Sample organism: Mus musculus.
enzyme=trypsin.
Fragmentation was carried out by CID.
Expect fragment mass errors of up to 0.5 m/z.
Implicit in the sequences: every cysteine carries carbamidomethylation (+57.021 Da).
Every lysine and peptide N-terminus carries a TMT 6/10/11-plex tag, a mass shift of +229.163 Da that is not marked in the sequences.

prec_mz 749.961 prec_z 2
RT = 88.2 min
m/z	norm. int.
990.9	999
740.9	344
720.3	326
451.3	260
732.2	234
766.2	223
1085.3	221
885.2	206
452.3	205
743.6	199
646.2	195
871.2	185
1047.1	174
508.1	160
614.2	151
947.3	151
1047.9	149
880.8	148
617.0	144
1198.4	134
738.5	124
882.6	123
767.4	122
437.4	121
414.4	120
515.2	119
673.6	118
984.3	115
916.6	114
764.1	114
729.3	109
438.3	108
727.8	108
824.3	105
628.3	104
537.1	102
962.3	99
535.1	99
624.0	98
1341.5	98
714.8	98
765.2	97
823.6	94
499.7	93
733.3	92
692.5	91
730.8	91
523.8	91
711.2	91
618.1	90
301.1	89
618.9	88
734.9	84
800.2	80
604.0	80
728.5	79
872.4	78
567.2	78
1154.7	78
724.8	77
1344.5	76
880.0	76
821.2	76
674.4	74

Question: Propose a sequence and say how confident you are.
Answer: ALTIQEIAALAR (99%)

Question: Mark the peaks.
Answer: 740.9 is parent-H2O(2+), 1085.3 is y10, 885.2 is b6, 871.2 is y8, 614.2 is y6, 1198.4 is y11, 515.2 is b3, 984.3 is y9, 628.3 is b4, 301.1 is b1, 728.5 is a5, 872.4 is y8 iso1